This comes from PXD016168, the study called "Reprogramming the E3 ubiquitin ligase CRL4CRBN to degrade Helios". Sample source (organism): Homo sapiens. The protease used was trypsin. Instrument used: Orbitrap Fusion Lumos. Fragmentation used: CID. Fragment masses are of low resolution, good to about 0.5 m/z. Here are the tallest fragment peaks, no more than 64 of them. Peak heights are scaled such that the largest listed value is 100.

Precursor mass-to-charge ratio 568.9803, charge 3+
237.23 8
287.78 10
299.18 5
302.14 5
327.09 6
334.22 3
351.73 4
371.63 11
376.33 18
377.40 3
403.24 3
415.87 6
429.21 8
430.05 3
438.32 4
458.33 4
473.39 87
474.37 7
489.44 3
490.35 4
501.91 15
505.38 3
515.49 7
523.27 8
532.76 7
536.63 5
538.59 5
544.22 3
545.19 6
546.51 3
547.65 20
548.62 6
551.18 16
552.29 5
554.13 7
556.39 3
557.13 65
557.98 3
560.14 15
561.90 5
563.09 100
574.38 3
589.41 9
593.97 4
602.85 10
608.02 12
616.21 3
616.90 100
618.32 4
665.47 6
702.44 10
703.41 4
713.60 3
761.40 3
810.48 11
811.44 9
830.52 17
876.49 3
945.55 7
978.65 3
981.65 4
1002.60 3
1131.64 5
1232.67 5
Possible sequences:
* (+229.16)-EVMLQN(+0.98)GETPK(+229.16) (98%)
Modified residues: a TMT 6/10/11-plex tag on the N-terminus, deamidation on N6 and a TMT 6/10/11-plex tag on K11
Formula: C68[13C]8H127N15[15N]2O24S
Calculated mass: 1703.9170 Da
Precursor mass error: +1.2 ppm
Matched intensity: 67%
Cleavages seen: 9 of 10
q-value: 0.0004
Measured neutral mass: 1703.919 Da
Order not fixed by the main ion series: E1-V2
Identified fragments: b9^2 at 616.90, prec-18^3 at 563.09, y2 at 473.39, b8-18^2 at 557.13, y1 at 376.33, b5 at 830.52, b7^2 at 501.91, b9-18^2 at 608.02, b4 at 702.44, y3^2 at 287.78, b3 at 589.41, y2^2 at 237.23, b6 at 945.55, y2 iso1 at 474.37, b5^2 at 415.87, b8 at 1131.64, b9 at 1232.67, b2 at 458.33, y6^2 at 438.32, b7 at 1002.60, y3 at 574.38, y1 iso1 at 377.40, y3-18 at 556.39